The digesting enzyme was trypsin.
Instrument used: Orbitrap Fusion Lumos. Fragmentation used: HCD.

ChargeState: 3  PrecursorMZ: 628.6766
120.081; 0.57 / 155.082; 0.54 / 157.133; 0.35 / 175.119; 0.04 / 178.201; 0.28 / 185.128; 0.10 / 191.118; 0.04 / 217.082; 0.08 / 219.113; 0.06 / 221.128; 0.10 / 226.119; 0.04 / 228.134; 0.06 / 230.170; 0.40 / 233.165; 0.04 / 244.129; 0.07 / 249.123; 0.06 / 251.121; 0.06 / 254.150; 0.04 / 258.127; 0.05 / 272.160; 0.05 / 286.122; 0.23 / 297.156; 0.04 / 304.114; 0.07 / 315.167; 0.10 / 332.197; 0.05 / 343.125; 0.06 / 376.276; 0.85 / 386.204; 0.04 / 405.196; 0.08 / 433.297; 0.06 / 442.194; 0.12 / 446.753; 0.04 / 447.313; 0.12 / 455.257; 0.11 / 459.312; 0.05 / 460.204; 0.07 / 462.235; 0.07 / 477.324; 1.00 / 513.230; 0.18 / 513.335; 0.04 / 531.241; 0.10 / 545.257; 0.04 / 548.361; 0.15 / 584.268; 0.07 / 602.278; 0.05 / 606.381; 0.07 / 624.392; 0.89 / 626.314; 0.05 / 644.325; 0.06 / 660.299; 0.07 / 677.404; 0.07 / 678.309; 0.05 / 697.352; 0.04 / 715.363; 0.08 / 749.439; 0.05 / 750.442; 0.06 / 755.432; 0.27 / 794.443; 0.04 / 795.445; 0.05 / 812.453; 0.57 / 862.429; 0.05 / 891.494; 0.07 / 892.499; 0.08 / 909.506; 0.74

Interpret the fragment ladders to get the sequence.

For precursor m/z 628.6766 and charge 3+: neutral mass 1883.008 Da.

Series: y; read from: C-terminus; start: water plus a proton (19.018):
y1 376.276: +357.258 = K(+229.16)
y2 477.324: +101.048 = T
y3 624.392: +147.068 = F
y4 755.432: +131.040 = M
y5 812.453: +57.021 = G
y6 909.506: +97.053 = P
Beyond the last y ion, up to the whole peptide (MH+): 974.51 = a stretch that the mass alone does not identify

The b ions, taken from the N-terminus, build up from a proton (1.007):
b2 185.128: +184.121 = maybe A + L/I; order not shown
b3 272.160: +87.032 = S
b 545.257: +273.097 = maybe C(+57.02) + L/I, or S + W; order not shown
b 644.325: +99.068 = V
b 715.363: +71.038 = A
b 862.429: +147.066 = F

Across the two ladders, b 862.429 to the complement of y 909.506: 113.09 = L/I

Combined: [gap 184.121]S[gap 273.097]VAFLPGMFTK(tmt). These steps give only the mass of each gap. L is written for L/I.

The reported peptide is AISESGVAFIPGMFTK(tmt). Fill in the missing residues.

184.121: AI, 184.121 by calculation
273.097: ESG, 273.096 by calculation
Total: 1883.007 Da calculated, 1883.008 Da from the precursor.

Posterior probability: 0.99
Peak identities: 120.081: immonium F | 155.082: internal PG | 157.133: a2 | 185.128: b2 | 191.118: internal AF-CO | 217.082: internal SE | 219.113: internal AF | 221.128: internal FT-CO | 226.119: internal SGV-H2O | 228.134: internal GVA | 230.170: whole tag | 244.129: internal SGV | 249.123: internal FT | 254.150: b3-H2O | 272.160: b3 | 286.122: internal PGM | 304.114: internal SES | 315.167: internal SGVA | 332.197: internal AFI | 376.276: y1 | 455.257: y6^2+ | 459.312: y2-H2O | 477.324: y2 | 545.257: b6 | 606.381: y3-H2O | 624.392: y3 | 626.314: b7-H2O | 644.325: b7 | 697.352: b8-H2O | 715.363: b8 | 755.432: y4 | 794.443: y5-H2O | 812.453: y5 | 862.429: b9 | 891.494: y6-H2O | 909.506: y6